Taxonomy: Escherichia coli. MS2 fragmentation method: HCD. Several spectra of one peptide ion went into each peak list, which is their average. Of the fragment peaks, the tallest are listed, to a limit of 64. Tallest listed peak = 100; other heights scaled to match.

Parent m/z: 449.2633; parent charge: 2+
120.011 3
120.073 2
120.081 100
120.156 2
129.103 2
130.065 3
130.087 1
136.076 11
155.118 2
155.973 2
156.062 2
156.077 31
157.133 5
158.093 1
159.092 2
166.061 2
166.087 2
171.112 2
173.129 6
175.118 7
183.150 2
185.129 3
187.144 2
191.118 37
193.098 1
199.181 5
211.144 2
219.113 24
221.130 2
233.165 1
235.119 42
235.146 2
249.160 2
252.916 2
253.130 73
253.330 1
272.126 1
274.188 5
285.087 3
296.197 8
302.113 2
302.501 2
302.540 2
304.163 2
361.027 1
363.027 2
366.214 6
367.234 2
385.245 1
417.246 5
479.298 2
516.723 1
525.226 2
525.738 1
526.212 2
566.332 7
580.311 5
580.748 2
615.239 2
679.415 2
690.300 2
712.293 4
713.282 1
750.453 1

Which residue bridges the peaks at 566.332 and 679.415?
They sit 113.083 apart, and that matches leucine or isoleucine (L/I) (residue mass 113.084).

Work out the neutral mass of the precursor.
896.512 Da. Working: subtract the proton mass 1.00728 from the m/z, then multiply by 2.

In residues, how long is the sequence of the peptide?
Its length is 8 residues.

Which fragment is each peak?
y1 +H (156.08); y2 +P (253.13); y3 +L (366.21); y4 +I (479.30); y5 +S (566.33); y6 +L (679.42); y7 +A (750.45); b2 +FA (219.11); y2-H2O (235.12); a2 (191.12); internal-AL-CO (157.13); internal-LP-CO (183.15); internal-AL (185.13); internal-LP (211.14); internal-ALSI (385.25); Imm-F (120.08)

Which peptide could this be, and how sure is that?
FALSILPH [very high, 99%]